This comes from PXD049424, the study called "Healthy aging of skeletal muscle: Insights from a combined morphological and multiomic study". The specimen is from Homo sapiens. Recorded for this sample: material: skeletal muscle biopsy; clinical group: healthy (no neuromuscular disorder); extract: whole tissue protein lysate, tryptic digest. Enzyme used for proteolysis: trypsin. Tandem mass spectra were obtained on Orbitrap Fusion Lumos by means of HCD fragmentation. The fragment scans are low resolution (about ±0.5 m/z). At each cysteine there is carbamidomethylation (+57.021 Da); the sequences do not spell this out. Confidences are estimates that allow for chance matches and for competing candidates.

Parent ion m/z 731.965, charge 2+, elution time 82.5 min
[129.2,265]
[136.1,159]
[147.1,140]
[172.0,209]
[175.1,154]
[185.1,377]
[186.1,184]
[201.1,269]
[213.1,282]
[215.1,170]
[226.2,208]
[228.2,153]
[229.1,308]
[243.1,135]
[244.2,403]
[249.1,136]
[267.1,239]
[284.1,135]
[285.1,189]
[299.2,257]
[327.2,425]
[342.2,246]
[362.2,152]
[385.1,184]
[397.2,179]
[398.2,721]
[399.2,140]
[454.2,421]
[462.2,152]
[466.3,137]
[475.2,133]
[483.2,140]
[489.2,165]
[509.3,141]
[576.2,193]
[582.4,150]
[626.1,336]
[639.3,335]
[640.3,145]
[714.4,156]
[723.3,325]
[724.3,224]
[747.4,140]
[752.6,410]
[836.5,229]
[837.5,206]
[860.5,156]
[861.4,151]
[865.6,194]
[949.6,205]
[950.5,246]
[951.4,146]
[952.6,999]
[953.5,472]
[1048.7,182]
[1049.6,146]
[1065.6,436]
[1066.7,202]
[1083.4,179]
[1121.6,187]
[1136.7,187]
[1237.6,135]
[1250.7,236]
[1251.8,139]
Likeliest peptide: VLNAISILGKPLPK 90%
Theoretical neutral mass: 1461.9283 Da
Bond coverage: 11 of 13
Protein: Titin (TTN, Q8WZ42)
Location: 21324-21337
Organism: Homo sapiens
Cleavage: one end was not made by the enzyme
Residues the ladder does not order: V1-L2, P11-L12
Assigned peaks:
- 147.1: y1+
- 185.1: a2+
- 213.1: b2+
- 226.2: y2-H2O+
- 244.2: y2+
- 299.2: a3+
- 327.2: b3+
- 398.2: b4+
- 399.2: b4+ M+1
- 454.2: y4+
- 483.2: a5+
- 582.4: y5+
- 626.1: y12++
- 639.3: y6+
- 640.3: y6+ M+1
- 723.3: prec-H2O++
- 752.6: y7+
- 865.6: y8+
- 952.6: y9+
- 953.5: y9+ M+1
- 1065.6: y10+
- 1066.7: y10+ M+1
- 1136.7: y11+
- 1250.7: y12+
- 1251.8: y12+ M+1